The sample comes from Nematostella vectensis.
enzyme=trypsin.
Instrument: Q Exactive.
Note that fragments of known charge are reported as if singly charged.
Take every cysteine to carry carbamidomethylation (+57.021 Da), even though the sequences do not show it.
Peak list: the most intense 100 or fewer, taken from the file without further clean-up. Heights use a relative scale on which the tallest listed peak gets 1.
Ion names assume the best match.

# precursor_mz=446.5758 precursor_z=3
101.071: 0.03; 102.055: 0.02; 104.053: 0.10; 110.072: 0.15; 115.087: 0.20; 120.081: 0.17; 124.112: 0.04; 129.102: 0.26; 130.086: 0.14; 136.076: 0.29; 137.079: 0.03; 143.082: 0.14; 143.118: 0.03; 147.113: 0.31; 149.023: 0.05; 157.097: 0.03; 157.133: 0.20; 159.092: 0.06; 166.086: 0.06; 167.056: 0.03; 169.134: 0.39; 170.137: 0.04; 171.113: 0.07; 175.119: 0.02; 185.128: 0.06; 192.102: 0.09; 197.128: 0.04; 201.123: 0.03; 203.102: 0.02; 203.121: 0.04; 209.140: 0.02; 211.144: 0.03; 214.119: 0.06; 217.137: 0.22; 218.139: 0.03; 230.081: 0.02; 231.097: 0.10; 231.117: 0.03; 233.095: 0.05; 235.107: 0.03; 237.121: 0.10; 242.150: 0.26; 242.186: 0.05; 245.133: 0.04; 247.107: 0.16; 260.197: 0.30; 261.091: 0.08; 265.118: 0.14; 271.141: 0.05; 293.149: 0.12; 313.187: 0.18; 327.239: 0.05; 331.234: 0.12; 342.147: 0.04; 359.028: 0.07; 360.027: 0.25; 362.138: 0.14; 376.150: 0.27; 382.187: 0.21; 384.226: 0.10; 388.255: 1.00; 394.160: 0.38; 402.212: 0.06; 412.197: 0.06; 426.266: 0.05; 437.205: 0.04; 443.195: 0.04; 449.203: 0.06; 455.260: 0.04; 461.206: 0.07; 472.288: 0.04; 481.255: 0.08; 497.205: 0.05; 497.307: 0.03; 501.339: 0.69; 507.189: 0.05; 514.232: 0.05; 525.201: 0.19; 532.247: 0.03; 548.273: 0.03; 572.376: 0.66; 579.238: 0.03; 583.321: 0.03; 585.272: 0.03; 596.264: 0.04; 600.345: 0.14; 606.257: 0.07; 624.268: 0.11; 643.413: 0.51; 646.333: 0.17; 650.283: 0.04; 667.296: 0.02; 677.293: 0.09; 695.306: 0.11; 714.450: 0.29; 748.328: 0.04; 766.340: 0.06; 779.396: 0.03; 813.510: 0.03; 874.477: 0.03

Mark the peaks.
ion	m/z
y1	147.11
y2	260.20
y3	331.23
y4	388.26
y5	501.34
y6	572.38
y7	643.41
y8	714.45
b2	265.12
b3	394.16
b4	525.20
b5	624.27
b6	695.31
b7	766.34
y1-H2O	129.10
y1-NH3	130.09
y2-H2O	242.19
b2-H2O	247.11
b3-H2O	376.15
b4-H2O	507.19
b5-H2O	606.26
b6-H2O	677.29
b7-H2O	748.33
a2	237.12
a4	497.21
internal-AA-CO	115.09
internal-AA	143.08
internal-VA-CO	143.12
internal-AI-CO	157.13
internal-VA	171.11
internal-AI	185.13
internal-TE-CO	203.10
internal-MV-CO	203.12
internal-AAA	214.12
internal-TE	231.10
internal-MV	231.12
internal-EM-CO	233.10
internal-VAA	242.15
internal-EM	261.09
internal-VAAA	313.19
internal-TEM	362.14
internal-TEMV	461.21
immonium E	102.06
immonium M	104.05
immonium Y	136.08
immonium Y 13C	137.08

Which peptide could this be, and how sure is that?
- YTEMVAAAIGALK 0.99

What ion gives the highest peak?
m/z 388.255 is due to y4, that is, the last 4 residues (GALK), charge 1+.

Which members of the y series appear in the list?
y1, y2, y3, y4, y5, y6, y7 and y8.

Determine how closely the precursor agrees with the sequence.
The deviation from the calculated m/z of 446.5760 is -0.4 ppm.

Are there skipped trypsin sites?
Missed cleavages: none.